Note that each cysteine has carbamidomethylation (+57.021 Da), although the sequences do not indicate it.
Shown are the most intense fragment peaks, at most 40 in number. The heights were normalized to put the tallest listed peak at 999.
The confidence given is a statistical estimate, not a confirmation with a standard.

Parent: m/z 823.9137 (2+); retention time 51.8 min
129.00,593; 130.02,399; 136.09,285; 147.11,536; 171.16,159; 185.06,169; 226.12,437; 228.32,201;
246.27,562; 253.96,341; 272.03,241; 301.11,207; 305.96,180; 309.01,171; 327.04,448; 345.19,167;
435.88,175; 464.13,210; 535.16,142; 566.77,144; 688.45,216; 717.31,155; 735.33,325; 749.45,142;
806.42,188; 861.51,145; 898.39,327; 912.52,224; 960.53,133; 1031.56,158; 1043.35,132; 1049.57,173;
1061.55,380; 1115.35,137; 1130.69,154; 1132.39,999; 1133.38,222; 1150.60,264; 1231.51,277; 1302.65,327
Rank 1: [Acetyl]-DNPQTHYYAVAVVK (0.85)
Chemical formula: C75H111N19O23
Calculated mass: 1645.8100 Da
Error: +1.7 ppm
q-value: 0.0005
Protein match: Serotransferrin (TF, Q29443)
Neutral mass: 1645.813 Da
Order taken from the database: D1-N2, P3-Q4
Identified fragments:
147.11 y1 +K
246.27 y2 +V
345.19 y3 +V
749.45 y7
912.52 y8 +Y
1049.57 y9 +H
1150.60 y10 +T
688.45 y12(2+) +PQ
272.03 b2 +[Acetyl]-DN
735.33 b6
898.39 b7 +Y
1061.55 b8 +Y
1132.39 b9 +A
1231.51 b10 +V
1302.65 b11 +A
1031.56 y9-H2O
717.31 b6-H2O
1043.35 b8-H2O
1115.35 b9-NH3
566.77 b9(2+) or y10-H2O(2+)
136.09 imm Y
1133.38 b9 13C

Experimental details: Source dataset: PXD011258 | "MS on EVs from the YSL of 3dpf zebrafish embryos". The biological source of the sample is Danio rerio. The study characterises extracellular vesicles (exosomes) in zebrafish using CD63-pHluorin as a marker. EVs from cultured zebrafish fibroblasts were profiled first. Then EVs from dissociated 3 dpf embryos expressing CD63-pHluorin in the yolk syncytial layer were enriched by GFP-trap and compared with a background pull-down from non-expressing control embryos. Protease used: trypsin. For these measurements the instrument was LTQ Orbitrap and fragmentation was done by HCD. MS2 resolution: low (0.5 m/z tolerance).